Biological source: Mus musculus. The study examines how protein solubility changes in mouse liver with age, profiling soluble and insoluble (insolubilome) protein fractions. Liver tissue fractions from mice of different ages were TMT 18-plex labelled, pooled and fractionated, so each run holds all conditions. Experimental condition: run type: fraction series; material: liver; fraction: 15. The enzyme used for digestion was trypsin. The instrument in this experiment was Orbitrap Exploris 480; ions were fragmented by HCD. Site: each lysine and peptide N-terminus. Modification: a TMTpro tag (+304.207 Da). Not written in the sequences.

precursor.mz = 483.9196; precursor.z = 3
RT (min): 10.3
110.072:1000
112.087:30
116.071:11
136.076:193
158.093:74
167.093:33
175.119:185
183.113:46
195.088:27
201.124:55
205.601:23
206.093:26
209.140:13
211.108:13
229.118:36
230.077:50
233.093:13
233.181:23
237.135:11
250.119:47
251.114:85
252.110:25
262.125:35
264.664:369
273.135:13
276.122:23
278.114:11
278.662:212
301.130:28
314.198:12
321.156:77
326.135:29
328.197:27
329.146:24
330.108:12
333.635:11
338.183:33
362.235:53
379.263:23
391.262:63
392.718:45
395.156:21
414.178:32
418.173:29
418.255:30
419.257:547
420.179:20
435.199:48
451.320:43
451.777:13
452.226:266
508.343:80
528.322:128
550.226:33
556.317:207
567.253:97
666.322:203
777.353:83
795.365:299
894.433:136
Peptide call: GGHVEVDNYR
Estimated probability: 99%
Other candidates: n/a
Mods: only the fixed ones | Molecular formula: C56[13C]7H97N17[15N]2O20 | Taxon: Mus musculus | Neutral mass: 1448.737 Da | Stretches of unproven order: none
Peak identities: immonium H = 110.072; immonium R-NH3 = 112.087; immonium Y = 136.076; y1-NH3 = 158.093; internal GH-CO = 167.093; y1 = 175.119; internal GH = 195.088; internal VE-CO = 201.124; internal HV-CO = 209.140; internal VE-H2O = 211.108; internal VE = 229.118; internal DN = 230.077; internal HV = 237.135; internal NY-CO = 250.119; internal NY = 278.114; b3++ = 278.662; y2-NH3 = 321.156; b4++ = 328.197; internal VDN = 329.146; y2 = 338.183; b1 = 362.235; a2 = 391.262; b5++ = 392.718; b2 = 419.257; y3-NH3 = 435.199; y3 = 452.226; a3 = 528.322; y4-NH3 = 550.226; b3 = 556.317; y4 = 567.253; y5 = 666.322; y6-H2O = 777.353; y6 = 795.365; y7 = 894.433